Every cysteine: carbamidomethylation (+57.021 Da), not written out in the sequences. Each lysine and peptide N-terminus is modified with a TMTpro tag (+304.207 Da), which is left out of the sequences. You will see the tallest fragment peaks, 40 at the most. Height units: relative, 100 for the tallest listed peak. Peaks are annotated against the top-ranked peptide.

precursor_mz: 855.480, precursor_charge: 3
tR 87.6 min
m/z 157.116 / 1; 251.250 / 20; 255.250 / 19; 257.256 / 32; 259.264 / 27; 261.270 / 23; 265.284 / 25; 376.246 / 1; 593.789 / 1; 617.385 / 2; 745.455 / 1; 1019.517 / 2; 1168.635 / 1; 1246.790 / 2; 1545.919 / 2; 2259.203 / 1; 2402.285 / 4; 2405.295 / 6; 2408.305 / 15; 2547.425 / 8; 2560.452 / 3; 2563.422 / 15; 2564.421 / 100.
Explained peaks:
* 376.246 = b1
* 617.385 = b4
* 745.455 = b5
* 1019.517 = b7
* 1246.790 = y5
* 1545.919 = y8
* 2564.421 = p
Best hit: AGALQCNPSDVYTKK 90%
Molecular formula: C94[13C]21H189N23[15N]6O33S
Monoisotopic mass: 2563.4250 Da
Explained intensity: 35%
Backbone bonds with an ion: 5 of 14
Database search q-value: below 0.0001
Protein: Talin 1 (Tln1, A0A8C2QN44)
Residues: 1934-1948
Measured neutral mass: 2563.418 Da
Residues whose order the peaks leave open: G2-L4, C6-N7, P8-D10, V11-K15

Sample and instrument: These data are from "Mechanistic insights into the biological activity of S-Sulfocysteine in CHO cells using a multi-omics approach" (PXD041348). Sampled organism(s): Cricetulus griseus. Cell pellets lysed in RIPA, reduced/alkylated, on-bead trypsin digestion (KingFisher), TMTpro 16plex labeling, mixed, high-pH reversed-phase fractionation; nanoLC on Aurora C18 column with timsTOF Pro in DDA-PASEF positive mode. Sample details: run type: fraction series; strain: CHO-K1 GS; material: cells; extract: tryptic peptides, high pH reversed-phase fraction; fraction: fraction 4. Protease used: trypsin. Measurements were performed with timsTOF Pro as the instrument.